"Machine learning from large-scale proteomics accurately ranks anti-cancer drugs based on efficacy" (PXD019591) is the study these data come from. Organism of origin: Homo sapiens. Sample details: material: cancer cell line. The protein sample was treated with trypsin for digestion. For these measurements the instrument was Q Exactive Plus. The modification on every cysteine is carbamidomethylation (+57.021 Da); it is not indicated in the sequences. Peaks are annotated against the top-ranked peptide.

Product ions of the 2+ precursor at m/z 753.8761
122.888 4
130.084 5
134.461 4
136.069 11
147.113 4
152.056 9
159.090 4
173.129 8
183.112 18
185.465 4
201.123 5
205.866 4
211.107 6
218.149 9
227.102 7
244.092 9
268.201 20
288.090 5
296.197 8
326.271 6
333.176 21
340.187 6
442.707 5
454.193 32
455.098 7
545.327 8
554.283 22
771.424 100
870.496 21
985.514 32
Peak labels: 147.113 is y(1) +K | 218.149 is y(2) +A | 333.176 is y(3) +D | 545.327 is y(5) +LV | 771.424 is y(7) +PE | 870.496 is y(8) +V | 985.514 is y(9) +D | 130.084 is y(1)-NH3 | 201.123 is y(2)-NH3 | 183.112 is b(2)-H3PO4 | 296.197 is b(3)-H3PO4 | 227.102 is internal-PE | 244.092 is internal-QD | 340.187 is internal-PEL | 554.283 is internal-PELVD
Plausible peptides:
* LS[+79.9663]LQDVPELVDAK, 99%
Elemental formula: C63H108N15O25P | Share of listed intensity explained: 68% | Protein: Refilin-B (RFLNB, Q8N5W9) | Protein's organism: Homo sapiens | Precursor neutral mass: 1505.738 Da | Order not shown by the fragments: L1-Q4, P7-E8, L9-V10